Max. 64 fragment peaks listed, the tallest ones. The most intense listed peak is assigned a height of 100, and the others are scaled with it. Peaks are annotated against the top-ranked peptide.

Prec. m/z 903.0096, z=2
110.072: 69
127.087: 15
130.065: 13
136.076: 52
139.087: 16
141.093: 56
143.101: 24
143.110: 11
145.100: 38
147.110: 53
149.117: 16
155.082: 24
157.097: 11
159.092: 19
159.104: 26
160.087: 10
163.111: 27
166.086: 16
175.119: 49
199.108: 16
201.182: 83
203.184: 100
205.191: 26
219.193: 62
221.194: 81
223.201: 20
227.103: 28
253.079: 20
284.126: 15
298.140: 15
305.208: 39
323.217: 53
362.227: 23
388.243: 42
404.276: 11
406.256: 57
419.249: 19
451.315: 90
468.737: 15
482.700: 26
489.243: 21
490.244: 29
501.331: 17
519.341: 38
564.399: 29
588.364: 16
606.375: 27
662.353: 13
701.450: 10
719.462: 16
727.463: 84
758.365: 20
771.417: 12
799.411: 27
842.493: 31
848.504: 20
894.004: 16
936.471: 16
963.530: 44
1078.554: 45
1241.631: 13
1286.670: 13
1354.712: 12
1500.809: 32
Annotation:
451.32  y(1) +K[iTRAQ8plex]
564.40  y(2) +L
727.46  y(3) +Y
842.49  y(4) +N[Deamidated]
1286.67  y(8)
406.26  b(1) +[iTRAQ8plex]-T
519.34  b(2) +I
606.38  b(3) +S
719.46  b(4) +L
848.50  b(5) +E
963.53  b(6) +D
1078.55  b(7) +N[Deamidated]
1241.63  b(8) +Y
1354.71  b(9) +L
501.33  b(2)-H2O
588.36  b(3)-H2O
701.45  b(4)-H2O
894.00  p-H2O++
136.08  Imm-Y
Peptide call: [iTRAQ8plex]-TISLEDN[Deamidated]YLK[iTRAQ8plex] (confidence 99%)
Modified residues: an iTRAQ 8-plex tag on the N-terminus, deamidation on N7 and an iTRAQ 8-plex tag on K10
Theoretical neutral mass: 1804.0080 Da
Intensity explained: 32%
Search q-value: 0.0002
Protein's organism: Penaeus vannamei
Order not shown by the fragments: none

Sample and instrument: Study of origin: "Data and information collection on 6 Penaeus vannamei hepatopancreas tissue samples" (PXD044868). Sample species: Penaeus vannamei. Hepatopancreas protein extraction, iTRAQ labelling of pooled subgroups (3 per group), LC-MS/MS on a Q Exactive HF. Recorded for this sample: material: hepatopancreas; treatment: white spot syndrome virus infection; time: 12 h post infection. The peptides come from proteins digested with trypsin. Run on Q Exactive HF.